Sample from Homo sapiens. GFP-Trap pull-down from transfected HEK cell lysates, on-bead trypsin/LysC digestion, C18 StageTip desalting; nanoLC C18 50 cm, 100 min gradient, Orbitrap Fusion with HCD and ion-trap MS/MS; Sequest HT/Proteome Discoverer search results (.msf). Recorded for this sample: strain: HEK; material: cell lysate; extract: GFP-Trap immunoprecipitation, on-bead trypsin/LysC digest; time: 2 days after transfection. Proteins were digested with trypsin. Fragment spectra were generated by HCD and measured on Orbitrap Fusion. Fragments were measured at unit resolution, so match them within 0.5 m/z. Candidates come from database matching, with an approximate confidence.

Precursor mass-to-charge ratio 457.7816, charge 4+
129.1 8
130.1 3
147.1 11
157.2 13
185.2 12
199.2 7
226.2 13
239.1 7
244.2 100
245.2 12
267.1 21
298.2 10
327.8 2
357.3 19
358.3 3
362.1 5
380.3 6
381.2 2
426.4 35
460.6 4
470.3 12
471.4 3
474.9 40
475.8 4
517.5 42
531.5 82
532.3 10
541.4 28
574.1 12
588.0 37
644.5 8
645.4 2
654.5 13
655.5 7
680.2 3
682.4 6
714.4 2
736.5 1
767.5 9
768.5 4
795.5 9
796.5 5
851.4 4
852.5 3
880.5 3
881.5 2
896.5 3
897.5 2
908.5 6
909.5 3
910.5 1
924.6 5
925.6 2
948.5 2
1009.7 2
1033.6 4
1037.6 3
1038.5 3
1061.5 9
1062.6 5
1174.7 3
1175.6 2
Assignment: HEILSRDPLLLAIIPK
Probability correct: 99%
Mods: none; Molecular formula: C85H146N22O22; Precursor mass error: -0.5 ppm; Share of listed intensity explained: 73%; Organism: Homo sapiens; Precursor neutral mass: 1827.097 Da
Fragment ions:
y_1-H2O+	129.1
y_1+	147.1
y_2-H2O+	226.2
a_2+	239.1
y_2+	244.2
b_2+	267.1
y_6++	327.8
y_3+	357.3
y_3+ 13C	358.3
b_3-H2O+	362.1
b_3+	380.3
b_3+ 13C	381.2
b_7++	426.4
y_4+	470.3
y_4+ 13C	471.4
b_8++	474.9
b_9++	531.5
y_5+	541.4
b_10++	588.0
b_11++	644.5
y_6+	654.5
y_6+ 13C	655.5
y_7+	767.5
y_7+ 13C	768.5
b_7+	851.4
b_7+ 13C	852.5
y_8+	880.5
y_8+ 13C	881.5
b_8+	948.5
b_9+	1061.5
b_9+ 13C	1062.6
b_10+	1174.7
b_10+ 13C	1175.6